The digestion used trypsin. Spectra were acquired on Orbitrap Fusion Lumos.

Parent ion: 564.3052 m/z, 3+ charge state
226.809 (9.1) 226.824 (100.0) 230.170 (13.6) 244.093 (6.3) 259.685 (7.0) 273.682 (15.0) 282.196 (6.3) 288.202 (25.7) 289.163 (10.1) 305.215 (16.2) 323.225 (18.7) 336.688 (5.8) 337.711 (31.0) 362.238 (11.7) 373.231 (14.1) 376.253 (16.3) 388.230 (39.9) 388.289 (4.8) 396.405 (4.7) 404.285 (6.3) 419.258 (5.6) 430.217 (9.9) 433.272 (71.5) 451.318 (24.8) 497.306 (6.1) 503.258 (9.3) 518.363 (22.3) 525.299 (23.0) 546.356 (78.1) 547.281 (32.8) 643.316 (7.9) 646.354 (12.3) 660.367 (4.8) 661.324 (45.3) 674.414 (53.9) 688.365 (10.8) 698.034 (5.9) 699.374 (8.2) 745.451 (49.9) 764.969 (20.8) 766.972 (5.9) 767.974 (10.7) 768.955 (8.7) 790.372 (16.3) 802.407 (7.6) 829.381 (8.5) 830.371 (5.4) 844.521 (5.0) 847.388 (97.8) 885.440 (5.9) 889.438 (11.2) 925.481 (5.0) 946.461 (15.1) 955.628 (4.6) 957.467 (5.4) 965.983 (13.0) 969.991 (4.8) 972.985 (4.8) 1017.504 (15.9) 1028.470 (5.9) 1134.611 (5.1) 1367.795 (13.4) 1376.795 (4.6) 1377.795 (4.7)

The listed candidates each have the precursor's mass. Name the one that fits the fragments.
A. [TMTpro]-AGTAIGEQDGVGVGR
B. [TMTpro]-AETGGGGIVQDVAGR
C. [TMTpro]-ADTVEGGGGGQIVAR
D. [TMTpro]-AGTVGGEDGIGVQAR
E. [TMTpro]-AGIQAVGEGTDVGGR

Option: E; peptide: [TMTpro]-AGIQAVGEGTDVGGR. Ion matches (b and y): 3 for A, 1 for B, 1 for C, 2 for D and 14 for E.

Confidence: 99%
Annotated peaks:
847.388 → y9
546.356 → b3
433.272 → b2
674.414 → b4
745.451 → b5
661.324 → y7
388.230 → y4
518.363 → a3
790.372 → y8
376.253 → b1
305.215 → whole tag
1017.504 → y11
946.461 → y10
289.163 → y3
503.258 → y5
829.381 → y9-H2O
643.316 → y7-H2O
244.093 → int GEG
830.371 → y9-NH3
844.521 → b6
Likely interfering peptide: [TMTpro]-GYYNGGEVGSDIR, charge 3, m/z 564.28; its peaks: y2 288.202, b2 525.299, y5 547.281, y6 646.354, b3 688.365, b4 802.407, y9 889.438